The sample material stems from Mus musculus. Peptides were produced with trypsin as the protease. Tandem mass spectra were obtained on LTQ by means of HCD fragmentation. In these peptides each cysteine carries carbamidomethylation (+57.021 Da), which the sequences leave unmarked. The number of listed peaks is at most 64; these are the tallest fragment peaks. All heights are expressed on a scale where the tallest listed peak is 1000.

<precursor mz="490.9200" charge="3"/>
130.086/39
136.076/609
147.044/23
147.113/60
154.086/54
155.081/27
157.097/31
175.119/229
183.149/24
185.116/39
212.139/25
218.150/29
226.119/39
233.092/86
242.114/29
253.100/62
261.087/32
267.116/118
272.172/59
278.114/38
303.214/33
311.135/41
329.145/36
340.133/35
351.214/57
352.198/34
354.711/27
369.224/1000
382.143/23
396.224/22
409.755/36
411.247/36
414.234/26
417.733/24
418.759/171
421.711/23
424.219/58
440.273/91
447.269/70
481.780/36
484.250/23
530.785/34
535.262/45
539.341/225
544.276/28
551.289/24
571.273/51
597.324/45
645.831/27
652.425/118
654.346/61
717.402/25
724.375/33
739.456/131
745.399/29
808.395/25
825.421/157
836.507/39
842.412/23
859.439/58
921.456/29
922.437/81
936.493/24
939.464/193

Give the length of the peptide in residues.
12 amino acid residues.

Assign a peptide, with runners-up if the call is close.
YNTRPLNQDPPR
ID confidence: very strong, 99%

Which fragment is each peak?
175.12  y1
272.17  y2
369.22  y3
185.12  y3++
484.25  y4
936.49  y8
597.32  y10++
654.35  y11++
278.11  b2
535.26  b4
745.40  b6
859.44  b7
351.21  y3-H2O
352.20  y3-NH3
645.83  y11-NH3++
261.09  b2-NH3
842.41  b7-NH3
421.71  b7-NH3++
717.40  a6
136.08  immonium Y